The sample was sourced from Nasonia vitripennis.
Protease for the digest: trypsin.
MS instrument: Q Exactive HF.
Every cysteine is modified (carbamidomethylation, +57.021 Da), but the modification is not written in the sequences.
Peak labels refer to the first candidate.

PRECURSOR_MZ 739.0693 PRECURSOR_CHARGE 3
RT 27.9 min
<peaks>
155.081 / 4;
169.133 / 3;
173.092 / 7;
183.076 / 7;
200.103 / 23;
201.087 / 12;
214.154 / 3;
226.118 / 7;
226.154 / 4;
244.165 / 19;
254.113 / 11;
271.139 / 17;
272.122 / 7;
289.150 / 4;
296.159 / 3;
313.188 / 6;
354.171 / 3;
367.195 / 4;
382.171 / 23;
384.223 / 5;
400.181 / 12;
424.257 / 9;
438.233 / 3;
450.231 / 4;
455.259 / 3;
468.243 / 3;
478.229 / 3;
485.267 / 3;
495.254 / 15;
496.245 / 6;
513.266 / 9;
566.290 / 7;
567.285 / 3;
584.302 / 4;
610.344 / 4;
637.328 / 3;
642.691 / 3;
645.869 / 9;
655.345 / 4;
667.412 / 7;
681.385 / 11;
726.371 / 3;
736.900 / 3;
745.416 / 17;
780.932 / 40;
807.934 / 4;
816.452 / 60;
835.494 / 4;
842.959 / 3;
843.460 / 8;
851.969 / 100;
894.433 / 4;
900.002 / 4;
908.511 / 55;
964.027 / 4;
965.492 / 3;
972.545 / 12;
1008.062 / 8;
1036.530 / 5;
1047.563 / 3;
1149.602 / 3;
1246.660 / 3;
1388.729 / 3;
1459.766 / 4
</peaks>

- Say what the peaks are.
  * 244.165 = y2
* 667.412 = y6
* 835.494 = y8
* 610.344 = y11++
* 645.869 = y12++
* 681.385 = y13++
* 745.416 = y14++
* 780.932 = y15++
* 816.452 = y16++
* 851.969 = y17++
* 908.511 = y18++
* 972.545 = y19++
* 1008.062 = y20++
* 201.087 = b2
* 272.122 = b3
* 400.181 = b4
* 513.266 = b5
* 584.302 = b6
* 655.345 = b7
* 726.371 = b8
* 226.154 = y2-H2O
* 736.900 = y14-NH3++
* 807.934 = y16-NH3++
* 842.959 = y17-H2O++
* 843.460 = y17-NH3++
* 900.002 = y18-NH3++
* 964.027 = y19-NH3++
* 183.076 = b2-H2O
* 254.113 = b3-H2O
* 382.171 = b4-H2O
* 495.254 = b5-H2O
* 566.290 = b6-H2O
* 637.328 = b7-H2O
* 173.092 = a2
* 485.267 = a5
* 200.103 = int AQ
* 271.139 = int AAQ
* 296.159 = int PPT
* 313.188 = int AQL
* 367.195 = int APPT
* 384.223 = int AAQL
* 424.257 = int PPTK

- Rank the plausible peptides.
  * EAAQLAAAQAANNRPAPPTKPK	99%

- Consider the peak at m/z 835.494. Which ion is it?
  What appears at m/z 835.494 is y8, namely the last 8 residues (PAPPTKPK), charge 1+.

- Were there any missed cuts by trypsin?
  No missed cleavages.

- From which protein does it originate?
  Septin-type G domain-containing protein (A0A7M7QG92), residues 235 to 256; it is shared, with other genes numbering 9.

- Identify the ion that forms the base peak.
  m/z 851.969 is y17++: the last 17 residues (AAAQAANNRPAPPTKPK), charge 2+.